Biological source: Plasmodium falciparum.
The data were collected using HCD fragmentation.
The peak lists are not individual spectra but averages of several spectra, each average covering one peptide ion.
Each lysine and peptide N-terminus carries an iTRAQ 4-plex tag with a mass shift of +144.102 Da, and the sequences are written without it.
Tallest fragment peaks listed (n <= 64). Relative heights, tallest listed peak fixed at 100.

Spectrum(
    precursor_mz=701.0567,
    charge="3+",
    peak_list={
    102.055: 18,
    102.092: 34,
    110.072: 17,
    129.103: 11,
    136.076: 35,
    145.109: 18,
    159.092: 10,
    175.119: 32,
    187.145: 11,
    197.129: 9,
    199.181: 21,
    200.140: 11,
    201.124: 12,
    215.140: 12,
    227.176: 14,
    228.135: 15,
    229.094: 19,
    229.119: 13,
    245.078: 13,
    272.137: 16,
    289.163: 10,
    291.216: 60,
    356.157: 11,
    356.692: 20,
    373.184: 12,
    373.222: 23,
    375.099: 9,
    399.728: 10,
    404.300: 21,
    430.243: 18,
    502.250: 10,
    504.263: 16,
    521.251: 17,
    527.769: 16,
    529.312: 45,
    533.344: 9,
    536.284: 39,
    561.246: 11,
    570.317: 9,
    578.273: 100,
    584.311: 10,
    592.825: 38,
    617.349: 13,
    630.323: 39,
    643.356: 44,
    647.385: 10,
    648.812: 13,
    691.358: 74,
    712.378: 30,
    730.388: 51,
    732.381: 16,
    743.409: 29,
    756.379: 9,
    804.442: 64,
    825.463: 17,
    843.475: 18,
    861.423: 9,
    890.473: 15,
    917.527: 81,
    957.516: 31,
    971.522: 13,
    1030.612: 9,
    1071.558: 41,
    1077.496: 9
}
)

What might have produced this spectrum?
IDGVNSLNNILLIGMTNR
Confidence: 0.99

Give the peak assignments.
145.109 is intact tag, 175.119 is y1, 199.181 is internal-IL-CO, 200.140 is internal-LN-CO, 201.124 is internal-SL, 227.176 is internal-IL, 228.135 is internal-LN, 229.094 is internal-NN, 272.137 is y2-NH3, 289.163 is y2, 373.184 is y3-NH3, 373.222 is b2, 430.243 is b3, 521.251 is y4, 529.312 is b4, 561.246 is y5-NH3, 578.273 is y5, 643.356 is b5, 691.358 is y6, 712.378 is b6-H2O, 730.388 is b6, 804.442 is y7, 825.463 is b7-H2O, 843.475 is b7, 917.527 is y8, 957.516 is b8, 1030.612 is y9, 1071.558 is b9

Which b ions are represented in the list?
b2, b3, b4, b5, b6, b7, b8 and b9.

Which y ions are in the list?
y1, y2, y4, y5, y6, y7, y8 and y9.

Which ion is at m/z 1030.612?
The signal at m/z 1030.612 corresponds to y9, namely the last 9 residues (ILLIGMTNR), charge 1+.